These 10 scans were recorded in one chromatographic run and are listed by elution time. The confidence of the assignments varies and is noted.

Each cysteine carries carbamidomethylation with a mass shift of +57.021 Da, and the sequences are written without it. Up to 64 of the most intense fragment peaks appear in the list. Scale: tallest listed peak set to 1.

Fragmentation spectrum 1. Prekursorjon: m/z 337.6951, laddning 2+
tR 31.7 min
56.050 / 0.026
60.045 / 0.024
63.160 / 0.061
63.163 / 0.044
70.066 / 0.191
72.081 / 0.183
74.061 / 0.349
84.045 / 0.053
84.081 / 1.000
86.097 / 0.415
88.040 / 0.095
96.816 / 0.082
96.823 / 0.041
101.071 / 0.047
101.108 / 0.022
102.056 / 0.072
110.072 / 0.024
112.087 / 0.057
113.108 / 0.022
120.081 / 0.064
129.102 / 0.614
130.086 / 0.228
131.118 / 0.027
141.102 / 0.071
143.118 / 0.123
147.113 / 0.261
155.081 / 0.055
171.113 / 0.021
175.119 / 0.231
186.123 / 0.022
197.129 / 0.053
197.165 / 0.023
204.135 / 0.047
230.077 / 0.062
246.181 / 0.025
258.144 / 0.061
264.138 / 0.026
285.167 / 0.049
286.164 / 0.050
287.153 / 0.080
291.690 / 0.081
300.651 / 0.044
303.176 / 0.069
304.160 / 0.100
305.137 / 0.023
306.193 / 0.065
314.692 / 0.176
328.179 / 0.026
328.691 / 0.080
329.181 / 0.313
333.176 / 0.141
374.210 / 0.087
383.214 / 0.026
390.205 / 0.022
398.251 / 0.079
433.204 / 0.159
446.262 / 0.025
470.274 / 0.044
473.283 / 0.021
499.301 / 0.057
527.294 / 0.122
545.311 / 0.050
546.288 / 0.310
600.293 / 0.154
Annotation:
- 147.113: y1
- 204.135: y2
- 390.205: y4
- 546.288: y6
- 186.123: b2
- 129.102: y1-H2O
- 130.086: y1-NH3
- 101.108: a1
- 328.691: precursor-H2O^2
- 329.181: precursor-NH3^2
- 72.081: Imm-V
- 84.081: Imm-K-NH3
- 88.040: Imm-D
Ranking:
#1 KGVADGK, probability 55%
#2 other, probability 45%

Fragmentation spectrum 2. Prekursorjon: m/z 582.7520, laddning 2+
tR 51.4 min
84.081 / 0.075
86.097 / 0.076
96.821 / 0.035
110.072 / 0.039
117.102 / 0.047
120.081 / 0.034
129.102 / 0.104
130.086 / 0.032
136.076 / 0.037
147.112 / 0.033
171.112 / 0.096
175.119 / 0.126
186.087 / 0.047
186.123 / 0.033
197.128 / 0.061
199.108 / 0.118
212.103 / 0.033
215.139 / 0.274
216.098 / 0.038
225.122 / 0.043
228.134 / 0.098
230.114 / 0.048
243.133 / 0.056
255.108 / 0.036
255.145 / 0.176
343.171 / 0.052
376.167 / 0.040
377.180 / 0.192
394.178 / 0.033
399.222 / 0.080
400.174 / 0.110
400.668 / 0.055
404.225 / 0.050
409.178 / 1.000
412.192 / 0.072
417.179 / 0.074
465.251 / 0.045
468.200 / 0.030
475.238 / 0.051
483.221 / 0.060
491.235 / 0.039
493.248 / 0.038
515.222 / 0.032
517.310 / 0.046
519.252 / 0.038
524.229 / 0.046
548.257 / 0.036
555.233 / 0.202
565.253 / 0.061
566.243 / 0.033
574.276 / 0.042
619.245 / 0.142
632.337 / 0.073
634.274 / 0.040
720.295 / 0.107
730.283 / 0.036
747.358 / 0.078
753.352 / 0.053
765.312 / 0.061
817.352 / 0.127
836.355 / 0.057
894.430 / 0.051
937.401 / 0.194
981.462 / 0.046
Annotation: -
Ranking: no confident match

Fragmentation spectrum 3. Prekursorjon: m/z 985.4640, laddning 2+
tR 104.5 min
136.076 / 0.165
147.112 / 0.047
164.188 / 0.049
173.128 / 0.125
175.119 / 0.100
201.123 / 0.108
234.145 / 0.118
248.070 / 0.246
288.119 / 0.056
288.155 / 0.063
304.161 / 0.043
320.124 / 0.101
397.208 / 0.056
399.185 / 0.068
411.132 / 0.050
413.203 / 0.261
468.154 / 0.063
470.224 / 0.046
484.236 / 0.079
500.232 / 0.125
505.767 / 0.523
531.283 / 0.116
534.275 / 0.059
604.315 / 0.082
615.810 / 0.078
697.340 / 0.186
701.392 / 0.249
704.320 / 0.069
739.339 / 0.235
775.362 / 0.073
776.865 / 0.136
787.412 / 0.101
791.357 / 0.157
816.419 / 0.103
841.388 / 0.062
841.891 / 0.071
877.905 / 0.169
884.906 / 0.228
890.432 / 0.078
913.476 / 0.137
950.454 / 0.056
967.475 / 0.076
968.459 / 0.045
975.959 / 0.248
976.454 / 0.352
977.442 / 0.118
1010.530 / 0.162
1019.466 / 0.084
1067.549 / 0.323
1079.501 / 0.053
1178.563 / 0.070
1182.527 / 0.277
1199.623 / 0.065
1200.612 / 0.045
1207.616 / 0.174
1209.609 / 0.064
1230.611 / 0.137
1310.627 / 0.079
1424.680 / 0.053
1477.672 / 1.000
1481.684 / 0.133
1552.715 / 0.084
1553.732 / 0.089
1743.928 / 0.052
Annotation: -
Ranking: unknown

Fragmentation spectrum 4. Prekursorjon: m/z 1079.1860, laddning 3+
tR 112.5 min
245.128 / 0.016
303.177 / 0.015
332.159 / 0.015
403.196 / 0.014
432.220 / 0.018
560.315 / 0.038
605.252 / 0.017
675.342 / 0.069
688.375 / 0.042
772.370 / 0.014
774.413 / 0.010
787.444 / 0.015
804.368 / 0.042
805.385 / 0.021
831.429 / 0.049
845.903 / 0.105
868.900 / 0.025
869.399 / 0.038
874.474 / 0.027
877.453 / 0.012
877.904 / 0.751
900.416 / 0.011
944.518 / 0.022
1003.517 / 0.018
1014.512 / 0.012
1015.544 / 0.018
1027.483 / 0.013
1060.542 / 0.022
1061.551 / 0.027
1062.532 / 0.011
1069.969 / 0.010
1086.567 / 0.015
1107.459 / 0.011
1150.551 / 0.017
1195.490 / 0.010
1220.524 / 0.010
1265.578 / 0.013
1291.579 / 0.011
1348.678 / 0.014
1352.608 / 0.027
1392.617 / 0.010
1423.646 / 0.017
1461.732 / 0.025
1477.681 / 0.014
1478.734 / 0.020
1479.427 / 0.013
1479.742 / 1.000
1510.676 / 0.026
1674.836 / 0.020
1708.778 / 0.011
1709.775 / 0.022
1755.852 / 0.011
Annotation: -
Ranking: no confident match

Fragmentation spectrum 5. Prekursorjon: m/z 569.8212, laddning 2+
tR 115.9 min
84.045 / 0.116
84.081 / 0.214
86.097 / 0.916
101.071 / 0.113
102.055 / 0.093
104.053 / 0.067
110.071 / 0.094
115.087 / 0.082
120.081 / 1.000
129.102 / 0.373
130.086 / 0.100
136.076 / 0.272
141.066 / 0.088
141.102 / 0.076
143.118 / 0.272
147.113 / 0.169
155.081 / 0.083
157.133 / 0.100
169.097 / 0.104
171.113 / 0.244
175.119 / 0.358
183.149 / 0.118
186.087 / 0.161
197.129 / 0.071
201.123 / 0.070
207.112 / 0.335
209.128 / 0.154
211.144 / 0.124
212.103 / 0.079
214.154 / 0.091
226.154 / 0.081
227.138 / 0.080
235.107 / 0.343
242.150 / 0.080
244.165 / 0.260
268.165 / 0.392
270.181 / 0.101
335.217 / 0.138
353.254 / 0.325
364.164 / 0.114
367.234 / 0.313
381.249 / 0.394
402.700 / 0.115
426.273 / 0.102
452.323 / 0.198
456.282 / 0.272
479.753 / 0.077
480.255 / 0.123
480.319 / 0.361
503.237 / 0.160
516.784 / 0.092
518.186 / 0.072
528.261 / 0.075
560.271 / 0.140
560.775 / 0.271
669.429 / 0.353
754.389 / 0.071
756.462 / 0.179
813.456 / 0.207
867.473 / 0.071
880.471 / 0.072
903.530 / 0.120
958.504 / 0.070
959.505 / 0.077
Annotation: -
Ranking: unassigned

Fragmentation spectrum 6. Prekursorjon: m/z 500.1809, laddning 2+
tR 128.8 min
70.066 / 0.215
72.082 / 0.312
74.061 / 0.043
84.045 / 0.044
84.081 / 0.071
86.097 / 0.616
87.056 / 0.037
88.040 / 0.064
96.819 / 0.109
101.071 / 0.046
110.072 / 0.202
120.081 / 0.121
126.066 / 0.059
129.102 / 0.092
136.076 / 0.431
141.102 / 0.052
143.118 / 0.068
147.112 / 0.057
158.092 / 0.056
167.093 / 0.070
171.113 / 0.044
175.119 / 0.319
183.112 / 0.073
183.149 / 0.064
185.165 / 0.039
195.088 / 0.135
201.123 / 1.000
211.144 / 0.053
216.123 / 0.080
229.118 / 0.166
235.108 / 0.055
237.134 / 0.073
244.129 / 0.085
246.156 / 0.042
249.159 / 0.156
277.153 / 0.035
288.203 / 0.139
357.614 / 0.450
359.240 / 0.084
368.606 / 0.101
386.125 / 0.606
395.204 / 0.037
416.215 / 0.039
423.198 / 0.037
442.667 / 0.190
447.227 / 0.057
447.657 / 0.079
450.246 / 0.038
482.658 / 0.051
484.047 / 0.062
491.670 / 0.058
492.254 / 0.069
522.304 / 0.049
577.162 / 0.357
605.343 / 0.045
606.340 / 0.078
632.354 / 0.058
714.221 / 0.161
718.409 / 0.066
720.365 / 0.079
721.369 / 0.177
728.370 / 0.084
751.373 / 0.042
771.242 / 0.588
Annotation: -
Ranking: no reliable match

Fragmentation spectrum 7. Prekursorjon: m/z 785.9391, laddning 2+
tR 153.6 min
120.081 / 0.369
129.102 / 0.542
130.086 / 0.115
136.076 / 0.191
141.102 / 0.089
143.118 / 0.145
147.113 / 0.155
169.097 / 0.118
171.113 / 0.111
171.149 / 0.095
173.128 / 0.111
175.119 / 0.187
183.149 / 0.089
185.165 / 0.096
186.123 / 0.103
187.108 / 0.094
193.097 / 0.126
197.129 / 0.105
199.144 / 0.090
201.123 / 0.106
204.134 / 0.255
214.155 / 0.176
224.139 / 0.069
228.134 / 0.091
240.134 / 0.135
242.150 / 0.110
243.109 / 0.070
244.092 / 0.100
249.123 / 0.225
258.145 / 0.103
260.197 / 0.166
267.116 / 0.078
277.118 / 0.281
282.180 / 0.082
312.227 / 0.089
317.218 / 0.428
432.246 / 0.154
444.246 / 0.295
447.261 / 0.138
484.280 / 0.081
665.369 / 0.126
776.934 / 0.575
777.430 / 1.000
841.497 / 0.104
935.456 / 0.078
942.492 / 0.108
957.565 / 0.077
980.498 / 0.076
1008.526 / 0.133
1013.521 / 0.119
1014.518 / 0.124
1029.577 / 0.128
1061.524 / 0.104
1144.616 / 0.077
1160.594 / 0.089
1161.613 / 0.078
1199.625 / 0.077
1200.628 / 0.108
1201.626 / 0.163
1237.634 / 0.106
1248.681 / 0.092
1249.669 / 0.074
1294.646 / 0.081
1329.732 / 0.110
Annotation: -
Ranking: no confident match

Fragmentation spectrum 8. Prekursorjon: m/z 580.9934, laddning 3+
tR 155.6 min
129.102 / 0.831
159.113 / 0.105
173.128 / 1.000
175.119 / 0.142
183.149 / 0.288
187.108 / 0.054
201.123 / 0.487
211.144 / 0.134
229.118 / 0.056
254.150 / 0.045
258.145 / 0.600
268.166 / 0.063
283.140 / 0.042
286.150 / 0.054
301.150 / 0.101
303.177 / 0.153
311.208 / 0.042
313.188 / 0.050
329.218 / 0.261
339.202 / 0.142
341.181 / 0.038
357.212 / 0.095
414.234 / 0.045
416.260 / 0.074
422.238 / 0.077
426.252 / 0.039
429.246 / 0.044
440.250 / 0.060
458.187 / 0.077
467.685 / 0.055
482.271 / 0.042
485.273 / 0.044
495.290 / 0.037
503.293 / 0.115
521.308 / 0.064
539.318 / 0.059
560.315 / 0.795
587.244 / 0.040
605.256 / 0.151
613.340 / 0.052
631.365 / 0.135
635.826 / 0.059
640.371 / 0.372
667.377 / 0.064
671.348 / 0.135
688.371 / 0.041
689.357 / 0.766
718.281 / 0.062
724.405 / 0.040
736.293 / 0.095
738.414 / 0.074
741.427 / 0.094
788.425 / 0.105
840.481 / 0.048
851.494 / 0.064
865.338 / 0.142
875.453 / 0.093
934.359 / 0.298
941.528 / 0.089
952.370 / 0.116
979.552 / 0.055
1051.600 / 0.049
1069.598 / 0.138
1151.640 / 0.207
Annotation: -
Ranking: unknown

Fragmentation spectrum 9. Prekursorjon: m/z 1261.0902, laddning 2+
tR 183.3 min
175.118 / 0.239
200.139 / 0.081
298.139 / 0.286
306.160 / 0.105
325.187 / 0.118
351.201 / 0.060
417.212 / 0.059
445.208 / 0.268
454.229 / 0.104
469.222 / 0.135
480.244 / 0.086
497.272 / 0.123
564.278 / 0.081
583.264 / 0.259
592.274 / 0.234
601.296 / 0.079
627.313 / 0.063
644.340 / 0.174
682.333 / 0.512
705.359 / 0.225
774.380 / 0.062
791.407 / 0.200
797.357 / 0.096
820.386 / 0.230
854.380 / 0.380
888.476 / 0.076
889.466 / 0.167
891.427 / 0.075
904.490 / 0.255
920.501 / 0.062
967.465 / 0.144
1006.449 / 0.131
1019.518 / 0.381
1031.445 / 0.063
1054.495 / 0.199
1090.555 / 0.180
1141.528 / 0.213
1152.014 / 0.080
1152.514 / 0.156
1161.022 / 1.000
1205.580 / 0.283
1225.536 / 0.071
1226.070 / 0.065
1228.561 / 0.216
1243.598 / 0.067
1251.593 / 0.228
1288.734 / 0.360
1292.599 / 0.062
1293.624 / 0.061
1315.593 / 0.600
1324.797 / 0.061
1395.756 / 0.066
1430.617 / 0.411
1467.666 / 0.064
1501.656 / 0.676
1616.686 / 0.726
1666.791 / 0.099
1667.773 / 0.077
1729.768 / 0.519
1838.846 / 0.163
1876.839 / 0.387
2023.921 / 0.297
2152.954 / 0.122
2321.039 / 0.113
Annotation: -
Ranking: unidentified

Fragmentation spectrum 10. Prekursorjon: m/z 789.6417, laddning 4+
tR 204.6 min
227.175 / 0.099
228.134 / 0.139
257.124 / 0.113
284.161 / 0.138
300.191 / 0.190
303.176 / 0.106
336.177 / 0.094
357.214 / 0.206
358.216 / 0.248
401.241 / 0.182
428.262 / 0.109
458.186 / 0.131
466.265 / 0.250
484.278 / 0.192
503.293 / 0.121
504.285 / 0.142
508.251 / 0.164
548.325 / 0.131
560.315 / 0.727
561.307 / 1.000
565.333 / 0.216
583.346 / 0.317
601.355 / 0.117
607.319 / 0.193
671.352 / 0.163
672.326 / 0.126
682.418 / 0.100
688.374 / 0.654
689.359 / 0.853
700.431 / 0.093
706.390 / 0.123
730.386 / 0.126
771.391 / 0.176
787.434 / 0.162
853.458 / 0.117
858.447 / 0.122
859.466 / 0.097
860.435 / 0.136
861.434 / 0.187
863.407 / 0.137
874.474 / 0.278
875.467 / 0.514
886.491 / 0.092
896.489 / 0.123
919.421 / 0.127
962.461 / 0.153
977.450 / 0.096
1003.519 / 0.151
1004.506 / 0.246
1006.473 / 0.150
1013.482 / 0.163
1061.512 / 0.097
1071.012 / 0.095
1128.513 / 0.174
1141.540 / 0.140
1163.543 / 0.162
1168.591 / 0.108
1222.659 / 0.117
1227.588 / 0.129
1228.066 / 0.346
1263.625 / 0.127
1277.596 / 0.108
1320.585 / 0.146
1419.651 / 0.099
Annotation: -
Ranking: unidentified

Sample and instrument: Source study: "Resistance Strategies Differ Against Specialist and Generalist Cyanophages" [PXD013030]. The study examines how naturally resistant marine Synechococcus cyanobacteria resist infection by specialist and generalist cyanophages, and whether resistance acts outside the cell (blocking entry) or inside it (arrest during infection). Proteomics was run on cyanobacterial cultures infected with cyanophages, plus an uninfected culture. Experimental condition: organism: Synechococcus; treatment: uninfected. Digestion: trypsin. Fragmentation: HCD; instrument: Q Exactive.